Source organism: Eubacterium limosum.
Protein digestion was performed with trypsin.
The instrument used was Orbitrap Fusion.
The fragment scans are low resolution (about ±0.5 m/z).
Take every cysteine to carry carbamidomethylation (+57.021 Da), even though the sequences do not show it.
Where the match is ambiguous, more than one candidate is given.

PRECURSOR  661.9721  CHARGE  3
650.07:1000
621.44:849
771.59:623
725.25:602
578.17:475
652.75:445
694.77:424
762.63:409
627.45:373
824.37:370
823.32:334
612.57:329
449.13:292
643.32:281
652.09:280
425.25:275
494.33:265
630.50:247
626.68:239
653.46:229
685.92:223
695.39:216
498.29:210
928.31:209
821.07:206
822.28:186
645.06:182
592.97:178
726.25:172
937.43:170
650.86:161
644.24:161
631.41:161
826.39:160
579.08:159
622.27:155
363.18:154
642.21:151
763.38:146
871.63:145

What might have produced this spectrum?
EITVEEVQETTFENCR (0.99)

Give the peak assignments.
363.18 -> y5 2+; 425.25 -> b4-H2O; 449.13 -> y3; 578.17 -> y4; 579.08 -> y4 M+1; 592.97 -> y9 2+; 621.44 -> b11-H2O 2+; 630.50 -> b11 2+; 642.21 -> y10 2+; 694.77 -> b12-H2O 2+; 725.25 -> y5; 726.25 -> y5 M+1; 771.59 -> y12 2+; 821.07 -> y13 2+; 826.39 -> y6; 871.63 -> y14 2+; 928.31 -> b8 or y15 2+

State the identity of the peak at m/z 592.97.
You are looking at y9 2+ at m/z 592.97, which corresponds to the last 9 residues (QETTFENCR), charge 2+.

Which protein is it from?
Hydrolase TatD (B2M23_03875, A0AAC9QS41), residues 236 to 251.

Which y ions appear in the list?
y3, y4, y5, y6, y9, y10, y12, y13 and y14.